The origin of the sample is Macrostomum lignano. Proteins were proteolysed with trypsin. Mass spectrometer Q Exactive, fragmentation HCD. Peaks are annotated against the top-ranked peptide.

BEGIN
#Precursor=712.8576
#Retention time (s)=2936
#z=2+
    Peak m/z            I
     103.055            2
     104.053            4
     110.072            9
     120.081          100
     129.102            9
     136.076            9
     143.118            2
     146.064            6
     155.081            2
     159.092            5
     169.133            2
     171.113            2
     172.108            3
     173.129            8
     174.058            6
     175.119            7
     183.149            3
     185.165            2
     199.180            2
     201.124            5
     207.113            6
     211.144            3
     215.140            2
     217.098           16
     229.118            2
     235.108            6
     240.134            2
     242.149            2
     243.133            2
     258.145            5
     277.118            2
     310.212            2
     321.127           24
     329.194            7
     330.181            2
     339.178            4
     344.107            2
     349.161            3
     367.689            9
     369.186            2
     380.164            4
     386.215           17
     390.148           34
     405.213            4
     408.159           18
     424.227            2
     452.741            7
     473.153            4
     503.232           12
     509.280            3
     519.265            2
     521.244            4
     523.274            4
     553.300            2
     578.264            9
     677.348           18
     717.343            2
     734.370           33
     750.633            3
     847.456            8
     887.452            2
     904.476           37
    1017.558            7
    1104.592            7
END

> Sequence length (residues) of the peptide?
14 residues.

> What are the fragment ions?
mz,ion
104.053,M immonium
110.072,H immonium
120.081,F immonium
143.118,LG-CO internal
146.064,a1
155.081,GP internal
171.113,LG internal
173.129,SL-CO internal
174.058,b1
175.119,y1
201.124,SL internal
207.113,FS-CO internal
217.098,FS-H2O internal
235.108,FS internal
240.134,SLG-H2O internal
258.145,SLG internal
321.127,b2
329.194,y3
339.178,y7++
349.161,GPGH internal
367.689,y8++
369.186,y4-NH3
380.164,a3
386.215,y4
390.148,b3-H2O
405.213,FSLG internal
408.159,b3
424.227,y9++
452.741,y10++
503.232,b4-H2O
509.280,y11++
521.244,b4
523.274,y5
578.264,b5
677.348,y7
717.343,y8-NH3
734.370,y8
847.456,y9
887.452,y10-NH3
904.476,y10
1017.558,y11
1104.592,y12

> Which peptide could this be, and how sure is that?
[Acetyl]-MFSLGLGPGHGPGR
Assignment confidence: 0.99
Competing matches: none

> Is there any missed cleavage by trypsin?
None were missed.

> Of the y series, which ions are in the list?
y1, y3, y4, y5, y7, y8, y9, y10, y11 and y12.